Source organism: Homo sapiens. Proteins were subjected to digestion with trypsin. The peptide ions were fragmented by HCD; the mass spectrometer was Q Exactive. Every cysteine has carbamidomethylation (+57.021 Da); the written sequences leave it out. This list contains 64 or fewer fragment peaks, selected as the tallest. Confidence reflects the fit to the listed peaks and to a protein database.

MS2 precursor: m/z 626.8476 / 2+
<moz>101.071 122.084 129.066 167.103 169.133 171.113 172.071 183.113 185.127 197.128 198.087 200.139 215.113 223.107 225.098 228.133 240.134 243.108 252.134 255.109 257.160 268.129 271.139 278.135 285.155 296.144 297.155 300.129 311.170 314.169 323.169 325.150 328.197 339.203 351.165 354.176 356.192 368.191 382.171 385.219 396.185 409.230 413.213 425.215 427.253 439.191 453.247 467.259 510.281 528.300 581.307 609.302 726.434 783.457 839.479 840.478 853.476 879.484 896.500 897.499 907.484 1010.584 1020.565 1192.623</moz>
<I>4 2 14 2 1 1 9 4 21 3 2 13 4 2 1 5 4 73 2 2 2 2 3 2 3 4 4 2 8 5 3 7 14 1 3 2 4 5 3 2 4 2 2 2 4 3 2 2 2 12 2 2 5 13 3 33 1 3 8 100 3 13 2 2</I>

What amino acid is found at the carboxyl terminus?
Arginine, symbol R.

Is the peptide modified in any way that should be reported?
Yes. Mods: a heavy SILAC label on R13.

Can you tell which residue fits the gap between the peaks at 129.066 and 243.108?
Observed difference: 114.042. Matching residue: asparagine (N). Residue mass: 114.043.

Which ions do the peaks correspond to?
  185.13 y1 +R(+10)
  314.17 y2 +E
  427.25 y3 +I
  528.30 y4 +T
  726.43 y6 +VV
  783.46 y7 +G
  840.48 y8 +G
  897.50 y9 +G
  1010.58 y10 +L
  129.07 b2 +AG
  243.11 b3 +N
  356.19 b4 +L
  413.21 b5 +G
  879.48 y9-H2O
  225.10 b3-H2O
  396.19 b5-NH3
  609.30 b8-NH3
  101.07 a2
  215.11 a3
  328.20 a4
  385.22 a5
  171.11 int(LG)
  172.07 int(GN)
  200.14 int(NL-CO)
  228.13 int(NL)
  271.14 int(GGGV)
  285.16 int(GNL)

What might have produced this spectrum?
1. AGNLGGGVVTIER(+10), 0.99